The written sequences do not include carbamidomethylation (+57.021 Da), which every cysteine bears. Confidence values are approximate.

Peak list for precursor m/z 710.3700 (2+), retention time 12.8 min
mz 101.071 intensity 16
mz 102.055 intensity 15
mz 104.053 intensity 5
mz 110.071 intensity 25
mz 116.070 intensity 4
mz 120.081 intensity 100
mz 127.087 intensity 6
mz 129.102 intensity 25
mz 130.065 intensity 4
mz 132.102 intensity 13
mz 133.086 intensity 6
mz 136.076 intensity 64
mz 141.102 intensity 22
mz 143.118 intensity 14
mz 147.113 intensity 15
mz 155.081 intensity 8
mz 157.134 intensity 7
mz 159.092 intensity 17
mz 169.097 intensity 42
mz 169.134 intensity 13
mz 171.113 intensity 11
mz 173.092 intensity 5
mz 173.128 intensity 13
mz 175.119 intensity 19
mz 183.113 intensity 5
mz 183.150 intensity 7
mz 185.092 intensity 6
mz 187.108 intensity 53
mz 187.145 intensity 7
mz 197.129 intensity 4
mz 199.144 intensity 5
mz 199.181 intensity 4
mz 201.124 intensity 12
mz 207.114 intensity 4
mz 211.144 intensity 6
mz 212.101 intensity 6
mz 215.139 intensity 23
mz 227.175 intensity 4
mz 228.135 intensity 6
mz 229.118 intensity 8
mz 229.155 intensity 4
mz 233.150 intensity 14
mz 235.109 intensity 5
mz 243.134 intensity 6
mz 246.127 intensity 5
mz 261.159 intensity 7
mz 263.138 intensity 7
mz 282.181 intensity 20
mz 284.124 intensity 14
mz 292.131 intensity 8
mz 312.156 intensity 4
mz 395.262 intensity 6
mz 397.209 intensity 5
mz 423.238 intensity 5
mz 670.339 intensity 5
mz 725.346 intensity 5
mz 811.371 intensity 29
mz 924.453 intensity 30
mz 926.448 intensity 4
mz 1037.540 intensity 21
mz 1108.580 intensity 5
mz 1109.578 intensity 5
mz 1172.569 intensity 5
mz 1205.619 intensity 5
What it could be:
  VDPALLSWDTFR, probability 99%
Calculated monoisotopic mass: 1418.7194 Da
Precursor mass error: +4.2 ppm
Explained intensity: 39%
Precursor neutral mass: 1418.725 Da
Identified fragments:
m/z 175.12: y(1) +R
m/z 423.24: y(3) +TF
m/z 811.37: y(6) +SWD
m/z 924.45: y(7) +L
m/z 1037.54: y(8) +L
m/z 1108.58: y(9) +A
m/z 1205.62: y(10) +P
m/z 312.16: b(3) +VDP
m/z 187.11: a(2)
m/z 282.18: internal PAL
m/z 284.12: internal DPA
m/z 397.21: internal DPAL
m/z 120.08: immonium F
m/z 159.09: immonium W
m/z 1109.58: y(9) iso1

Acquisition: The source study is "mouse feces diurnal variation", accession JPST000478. Experimental condition: organism: Mus musculus; material: feces. Enzyme: trypsin. Instrument of acquisition: Q Exactive.